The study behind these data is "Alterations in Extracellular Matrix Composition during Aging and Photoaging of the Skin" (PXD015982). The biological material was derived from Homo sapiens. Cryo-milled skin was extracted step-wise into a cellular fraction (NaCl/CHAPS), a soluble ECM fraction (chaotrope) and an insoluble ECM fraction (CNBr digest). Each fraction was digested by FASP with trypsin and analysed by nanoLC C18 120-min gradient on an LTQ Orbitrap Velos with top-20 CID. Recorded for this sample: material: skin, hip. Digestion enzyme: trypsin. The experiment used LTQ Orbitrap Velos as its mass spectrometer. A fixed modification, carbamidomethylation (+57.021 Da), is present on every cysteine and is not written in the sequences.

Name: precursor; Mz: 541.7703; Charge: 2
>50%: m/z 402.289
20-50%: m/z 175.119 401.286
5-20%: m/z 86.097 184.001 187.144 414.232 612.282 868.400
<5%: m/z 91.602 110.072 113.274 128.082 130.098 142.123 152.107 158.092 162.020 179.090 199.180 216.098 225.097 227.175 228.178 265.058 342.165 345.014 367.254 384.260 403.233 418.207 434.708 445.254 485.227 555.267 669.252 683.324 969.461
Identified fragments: y1 at 175.119, y3 at 418.207, y4 at 555.267, y5 at 612.282, y6 at 683.324, y6^2 at 342.165, y9 at 868.400, y9^2 at 434.708, y10 at 969.461, y10^2 at 485.227, y1-17 at 158.092, a2 at 187.144, int TGG at 216.098, Imm-L/I at 86.097, Imm-H at 110.072
Best match: LTGGAAGHQDR
Match confidence: 99%
Competing matches: none found
Modifications: none
Formula: C43H71N17O16
Error: -0.4 ppm
Backbone bonds with an ion: 7 of 10
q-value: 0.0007